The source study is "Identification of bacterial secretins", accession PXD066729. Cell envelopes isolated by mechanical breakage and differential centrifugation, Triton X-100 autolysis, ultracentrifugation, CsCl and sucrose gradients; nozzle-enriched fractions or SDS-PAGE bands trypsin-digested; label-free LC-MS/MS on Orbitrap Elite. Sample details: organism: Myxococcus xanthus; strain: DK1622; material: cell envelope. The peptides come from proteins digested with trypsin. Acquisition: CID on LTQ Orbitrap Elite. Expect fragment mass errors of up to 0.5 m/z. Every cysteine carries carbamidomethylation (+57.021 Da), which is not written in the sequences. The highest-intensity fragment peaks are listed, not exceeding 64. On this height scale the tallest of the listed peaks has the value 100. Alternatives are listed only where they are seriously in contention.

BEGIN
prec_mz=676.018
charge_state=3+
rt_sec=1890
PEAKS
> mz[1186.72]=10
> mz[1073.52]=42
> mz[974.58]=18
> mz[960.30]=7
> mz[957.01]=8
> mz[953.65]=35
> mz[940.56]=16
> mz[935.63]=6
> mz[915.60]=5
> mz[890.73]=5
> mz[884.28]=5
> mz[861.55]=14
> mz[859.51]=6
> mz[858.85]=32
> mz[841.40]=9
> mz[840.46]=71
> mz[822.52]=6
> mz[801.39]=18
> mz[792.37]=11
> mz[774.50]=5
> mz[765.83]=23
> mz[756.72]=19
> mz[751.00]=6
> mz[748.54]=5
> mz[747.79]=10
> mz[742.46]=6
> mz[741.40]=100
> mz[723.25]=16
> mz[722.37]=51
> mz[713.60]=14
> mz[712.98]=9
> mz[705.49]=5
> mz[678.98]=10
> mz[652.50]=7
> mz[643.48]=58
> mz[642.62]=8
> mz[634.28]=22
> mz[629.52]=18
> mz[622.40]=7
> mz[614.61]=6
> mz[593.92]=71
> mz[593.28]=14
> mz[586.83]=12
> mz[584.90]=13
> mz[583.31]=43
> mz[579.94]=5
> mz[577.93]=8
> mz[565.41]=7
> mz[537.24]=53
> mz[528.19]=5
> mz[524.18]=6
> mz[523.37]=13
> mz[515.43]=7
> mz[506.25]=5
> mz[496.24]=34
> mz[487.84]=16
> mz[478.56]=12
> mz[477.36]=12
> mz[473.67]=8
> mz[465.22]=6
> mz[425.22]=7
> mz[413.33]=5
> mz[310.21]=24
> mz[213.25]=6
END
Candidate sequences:
#1 ISADKGSN[+0.9840]SLVIVASSADYK: probable, 90%
Mods: deamidation on N8 | Monoisotopic mass: 2025.0266 Da | Precursor neutral mass: 2025.032 Da | Order taken from the database: S2-K5, G6-N8
Fragment ions: 741.40 is y7, 840.46 is y8, 593.92 is b12(2+), 643.48 is b13(2+), 537.24 is b11(2+), 722.37 is b15(2+), 583.31 is y5, 1073.52 is b11, 953.65 is y9, 496.24 is y4, 858.85 is b18(2+), 310.21 is y2, 765.83 is b16(2+), 756.72 is y15(2+), 801.39 is b17(2+), 974.58 is b10, 940.56 is b19(2+), 487.84 is b10(2+), 861.55 is b9, 713.60 is b15-H2O(2+), 584.90 is b12-H2O(2+), 477.36 is y9(2+), 792.37 is b17-H2O(2+), 678.98 is b14(2+), 1186.72 is b12, 841.40 is y8+i, 957.01 is y19(2+), 515.43 is b5, 425.22 is y3, 822.52 is y8-H2O, 742.46 is y7+i, 213.25 is y3(2+), 774.50 is b8